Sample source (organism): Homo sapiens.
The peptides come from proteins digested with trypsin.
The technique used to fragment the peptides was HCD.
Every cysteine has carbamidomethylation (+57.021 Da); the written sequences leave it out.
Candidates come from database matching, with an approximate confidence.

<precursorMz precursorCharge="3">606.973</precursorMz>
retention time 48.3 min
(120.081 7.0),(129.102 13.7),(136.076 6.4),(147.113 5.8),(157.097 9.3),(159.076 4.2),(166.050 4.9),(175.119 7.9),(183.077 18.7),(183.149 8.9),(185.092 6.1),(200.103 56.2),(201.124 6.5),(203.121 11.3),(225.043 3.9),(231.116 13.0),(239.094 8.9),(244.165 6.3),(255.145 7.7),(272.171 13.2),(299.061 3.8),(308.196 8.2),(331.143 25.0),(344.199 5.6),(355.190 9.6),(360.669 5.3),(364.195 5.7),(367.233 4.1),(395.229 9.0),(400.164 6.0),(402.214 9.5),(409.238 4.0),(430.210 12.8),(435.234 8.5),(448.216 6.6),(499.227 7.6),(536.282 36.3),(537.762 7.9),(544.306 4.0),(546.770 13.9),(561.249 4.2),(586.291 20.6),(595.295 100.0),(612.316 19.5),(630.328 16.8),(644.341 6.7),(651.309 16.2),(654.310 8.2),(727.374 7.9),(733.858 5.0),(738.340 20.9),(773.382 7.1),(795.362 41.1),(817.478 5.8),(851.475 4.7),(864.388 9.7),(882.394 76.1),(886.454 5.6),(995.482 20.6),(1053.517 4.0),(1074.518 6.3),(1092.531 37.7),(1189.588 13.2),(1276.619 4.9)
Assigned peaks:
immonium Y	136.076
SP-CO internal	157.097
y1	175.119
b2-NH3	183.077
SP internal	185.092
b2	200.103
LS internal	201.124
MV-CO internal	203.121
MV internal	231.116
y2-NH3	255.145
y2	272.171
PPL internal	308.196
b3	331.143
MVL internal	344.199
y6-H2O++	360.669
LSPP internal	395.229
a4	402.214
b4	430.210
y3	435.234
y4	536.282
y10-H2O++	537.762
y10++	546.770
y11-H2O++	586.291
y11++	595.295
b6-H2O	612.316
b6	630.328
y5	651.309
b7	727.374
y6	738.340
y7	795.362
y8-H2O	864.388
y8	882.394
y9	995.482
y10-H2O	1074.518
y10	1092.531
y11	1189.588
y12	1276.619
Rank 1: AQMVLSPPLSGSDTYPR (99%)
Modifications: none
Calculated monoisotopic mass: 1817.8982 Da
Species: Homo sapiens
Precursor neutral mass: 1817.897 Da
Residues the ladder does not order: A1-Q2